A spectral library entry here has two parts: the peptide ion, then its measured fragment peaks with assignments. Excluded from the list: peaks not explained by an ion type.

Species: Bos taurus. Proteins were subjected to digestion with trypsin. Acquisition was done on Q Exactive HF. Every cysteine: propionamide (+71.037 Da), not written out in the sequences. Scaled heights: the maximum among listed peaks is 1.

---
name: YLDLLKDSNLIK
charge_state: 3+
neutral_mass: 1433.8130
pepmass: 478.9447
mz_array: [129.102,136.075,147.113,201.123,229.118,242.186,249.160,260.195,342.200,579.838,636.381,671.368,689.380,817.474]
intensity_array: [0.212,1.000,0.182,0.081,0.131,0.053,0.365,0.063,0.074,0.178,0.134,0.064,0.123,0.138]
label: ["y1-H2O","immonium Y","y1","int(LD-CO)","int(LD)","y2-H2O","a2","y2","int(LDL)","y10++","y11++","y6-H2O","y6","y7"]
Certainty: 0.99

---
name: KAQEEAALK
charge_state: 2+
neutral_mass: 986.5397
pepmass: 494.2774
mz_array: [84.045,84.081,86.097,101.107,129.102,130.086,147.113,172.142,260.196,402.271,485.761,728.351,788.415,859.447]
intensity_array: [0.043,1.000,0.182,0.086,0.518,0.086,0.240,0.039,0.074,0.044,0.107,0.095,0.056,0.123]
label: ["immonium E-H2O","immonium K-NH3","immonium L/I","a1","y1-H2O","y1-NH3","y1","a2","y2","y4","p-NH3++","b7","y7","y8"]
Certainty: 0.99